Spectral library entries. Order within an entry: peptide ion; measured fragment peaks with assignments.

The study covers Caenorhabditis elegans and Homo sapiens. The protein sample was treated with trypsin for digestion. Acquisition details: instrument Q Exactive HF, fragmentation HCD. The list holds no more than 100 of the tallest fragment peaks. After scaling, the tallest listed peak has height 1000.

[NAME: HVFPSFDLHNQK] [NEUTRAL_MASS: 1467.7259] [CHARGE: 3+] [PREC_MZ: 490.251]
#1 102.056;47
#2 102.092;24
#3 104.053;197
#4 110.072;691 "Imm-H"
#5 120.081;1000 "Imm-F"
#6 129.066;30
#7 129.103;259 "y1-H2O"
#8 130.087;136 "y1-NH3"
#9 136.076;186
#10 138.067;57
#11 141.103;31
#12 143.118;24
#13 147.113;213 "y1"
#14 152.071;24
#15 155.081;27
#16 157.060;24
#17 157.097;66 "PS-CO internal"
#18 158.093;25
#19 159.077;34
#20 161.074;37
#21 164.118;74
#22 167.081;27 "PS-H2O internal"
#23 169.097;41
#24 173.128;60
#25 175.119;101
#26 177.102;28
#27 185.093;60 "PS internal"
#28 187.108;42
#29 189.069;109
#30 191.118;37
#31 199.181;39
#32 201.124;90
#33 204.135;24
#34 205.097;38
#35 207.113;55
#36 209.140;428 "a2"
#37 210.050;41
#38 216.097;25
#39 217.133;32 "FP-CO internal"
#40 219.150;56
#41 222.155;27
#42 231.097;31
#43 233.166;30
#44 237.135;354 "b2"
#45 240.135;38
#46 242.187;24
#47 243.107;27 "NQ internal"
#48 244.093;25
#49 245.078;28
#50 245.129;41 "FP internal"
#51 249.162;29
#52 251.150;51 "LH internal"
#53 252.109;102 "HN internal"
#54 257.161;39 "y2-H2O"
#55 258.145;84 "y2-NH3"
#56 260.198;34
#57 261.645;58
#58 262.142;33
#59 263.102;38 "FD internal"
#60 263.639;90 "y4++"
#61 275.172;58 "y2"
#62 315.167;26
#63 320.183;57 "y5++"
#64 332.160;36 "FPS internal"
#65 336.135;89
#66 337.145;35
#67 366.192;265 "b3-H2O"
#68 372.186;47 "y3-NH3"
#69 384.202;246 "b3"
#70 388.254;24
#71 389.213;117 "y3"
#72 398.178;27
#73 405.222;25
#74 426.237;38
#75 447.189;66 "PSFD internal"
#76 472.294;59
#77 475.289;36
#78 480.220;26 "DLHN internal"
#79 480.820;35
#80 494.750;38 "y8++"
#81 496.762;26
#82 497.262;33
#83 509.246;34 "y4-NH3"
#84 526.273;133 "y4"
#85 532.276;24
#86 543.272;62 "y9++"
#87 550.278;73 "b5-H2O"
#88 568.289;53 "b5"
#89 572.342;212
#90 594.265;40
#91 608.285;28 "y10-NH3++"
#92 639.359;80 "y5"
#93 643.379;58
#94 754.387;70 "y6"
#95 790.450;29
#96 830.379;34 "b7"
#97 847.471;96
#98 901.458;26 "y7"
#99 988.489;57 "y8"
#100 1085.532;42 "y9"
Assignment confidence: 0.99

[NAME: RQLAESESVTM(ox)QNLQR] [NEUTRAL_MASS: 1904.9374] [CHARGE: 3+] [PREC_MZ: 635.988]
#1 133.043;186
#2 136.076;250
#3 143.081;102
#4 147.113;563
#5 152.071;147
#6 155.118;114
#7 157.134;211 "LA-CO internal"
#8 158.093;125 "y1-NH3"
#9 159.113;193 "SV-CO internal"
#10 167.082;155
#11 171.077;101
#12 173.129;156 "VT-CO internal"
#13 175.119;839 "y1"
#14 181.060;122
#15 183.113;208 "VT-H2O internal"
#16 183.149;130
#17 185.093;133
#18 185.128;147 "LA internal"
#19 185.164;313
#20 187.109;126 "SV internal"
#21 189.087;166 "ES-CO internal"
#22 199.072;293 "ES-H2O internal"
#23 200.140;774 "NL-CO internal"
#24 201.124;159 "VT internal"
#25 204.135;212
#26 205.064;152
#27 213.032;356
#28 213.088;114
#29 213.161;190
#30 214.053;144
#31 217.082;216 "ES internal"
#32 218.150;124
#33 227.176;105
#34 228.133;278 "NL internal"
#35 242.150;144 "QL internal"
#36 249.090;212 "TM(ox) internal"
#37 258.109;147
#38 270.146;171
#39 276.103;157 "M(ox)Q internal"
#40 285.166;173 "b2"
#41 286.104;255
#42 286.150;158 "y2-NH3"
#43 303.177;493 "y2"
#44 310.179;127
#45 320.679;114
#46 356.194;147 "QNL internal"
#47 376.184;288
#48 383.194;195
#49 398.250;241 "b3"
#50 398.702;111 "b7-H2O++"
#51 403.202;129 "y6++"
#52 416.262;320 "y3"
#53 421.729;106 "y7-CH4SO++"
#54 433.213;151
#55 437.663;161
#56 442.218;184 "b8-H2O++"
#57 445.216;143 "y7-NH3++"
#58 451.220;102 "b8++"
#59 453.726;155 "y7++"
#60 469.292;336 "b4"
#61 485.730;103
#62 507.244;109
#63 507.743;155
#64 510.197;118
#65 513.269;125
#66 530.315;527
#67 530.760;134
#68 542.273;174 "b10-H2O++"
#69 551.279;148 "b10++"
#70 568.304;118
#71 586.323;496
#72 598.332;916 "b5"
#73 640.353;108
#74 641.341;353 "y5-NH3"
#75 658.362;895 "y5"
#76 667.357;307 "b6-H2O"
#77 668.341;105 "b6-NH3"
#78 685.362;385 "b6"
#79 697.357;109
#80 714.288;169
#81 741.403;444 "y6-CH4SO"
#82 786.417;312
#83 805.399;438 "y6"
#84 814.408;894 "b7"
#85 825.417;124
#86 842.450;1000 "y7-CH4SO"
#87 845.415;105
#88 873.438;297 "a8"
#89 874.302;253
#90 883.429;914 "b8-H2O"
#91 901.440;948 "b8"
#92 906.447;763 "y7"
#93 914.458;145
#94 972.513;570 "a9"
#95 982.506;104 "b9-H2O"
#96 1000.502;387 "b9"
#97 1024.477;155
#98 1028.538;168
#99 1083.539;157 "b10-H2O"
#100 1101.548;147 "b10"
Assignment confidence: 0.99